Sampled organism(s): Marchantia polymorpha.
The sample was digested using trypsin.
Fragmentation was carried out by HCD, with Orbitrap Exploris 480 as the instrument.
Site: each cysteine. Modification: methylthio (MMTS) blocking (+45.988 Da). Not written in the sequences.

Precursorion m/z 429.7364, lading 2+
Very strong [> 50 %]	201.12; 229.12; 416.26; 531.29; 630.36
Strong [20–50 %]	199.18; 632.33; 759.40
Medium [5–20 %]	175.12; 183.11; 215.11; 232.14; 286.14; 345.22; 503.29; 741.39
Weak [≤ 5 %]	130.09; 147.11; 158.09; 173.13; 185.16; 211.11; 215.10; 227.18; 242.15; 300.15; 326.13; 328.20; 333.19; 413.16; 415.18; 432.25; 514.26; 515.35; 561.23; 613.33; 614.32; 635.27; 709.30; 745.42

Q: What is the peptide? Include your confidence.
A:
* VEVDAIGR (very strong, 99%)

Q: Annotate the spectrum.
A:
175.12  y1
232.14  y2
345.22  y3
416.26  y4
531.29  y5
630.36  y6
759.40  y7
229.12  b2
158.09  y1-NH3
215.11  y2-NH3
328.20  y3-NH3
613.33  y6-NH3
741.39  y7-H2O
211.11  b2-H2O
201.12  a2
215.10  internal VD
242.15  internal AIG
286.14  internal VDA
300.15  internal DAI
415.18  internal EVDA